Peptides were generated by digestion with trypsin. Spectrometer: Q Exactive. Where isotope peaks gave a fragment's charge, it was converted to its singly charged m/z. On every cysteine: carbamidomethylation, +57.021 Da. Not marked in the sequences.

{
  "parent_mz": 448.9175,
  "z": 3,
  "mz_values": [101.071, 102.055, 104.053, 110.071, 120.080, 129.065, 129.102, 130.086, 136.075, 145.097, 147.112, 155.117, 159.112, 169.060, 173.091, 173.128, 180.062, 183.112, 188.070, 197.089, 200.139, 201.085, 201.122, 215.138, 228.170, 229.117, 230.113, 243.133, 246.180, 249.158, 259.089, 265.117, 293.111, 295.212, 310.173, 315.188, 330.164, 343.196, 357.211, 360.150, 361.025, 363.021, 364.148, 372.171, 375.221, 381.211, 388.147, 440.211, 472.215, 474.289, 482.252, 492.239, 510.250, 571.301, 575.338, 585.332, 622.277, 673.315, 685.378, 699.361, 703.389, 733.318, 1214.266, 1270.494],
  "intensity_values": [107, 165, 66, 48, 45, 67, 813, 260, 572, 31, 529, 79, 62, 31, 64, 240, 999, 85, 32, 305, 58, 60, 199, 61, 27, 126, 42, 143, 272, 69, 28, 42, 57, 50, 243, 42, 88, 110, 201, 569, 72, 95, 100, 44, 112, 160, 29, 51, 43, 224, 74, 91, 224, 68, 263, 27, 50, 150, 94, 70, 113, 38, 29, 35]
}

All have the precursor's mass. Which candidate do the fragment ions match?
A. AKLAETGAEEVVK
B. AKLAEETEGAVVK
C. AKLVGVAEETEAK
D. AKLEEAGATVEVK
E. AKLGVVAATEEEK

Choice D, AKLEEAGATVEVK. How many b and y ions does each candidate match? 5 for A, 5 for B, 2 for C, 9 for D and 2 for E.

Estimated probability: 99%
What each peak is:
y1 +K 147.112
y2 +V 246.180
y3 +E 375.221
y4 +V 474.289
y5 +T 575.338
y7 +GA 703.389
b2 +AK 200.139
b5 +LEE 571.301
b7 +AG 699.361
y1-H2O 129.102
y1-NH3 130.086
y2-H2O 228.170
y3-H2O 357.211
y7-H2O 685.378
y7-H2O++ 343.196
b2-NH3 183.112
b3-H2O 295.212
internal GAT 230.113
internal TVE 330.164
internal LEE 372.171
E immonium 102.055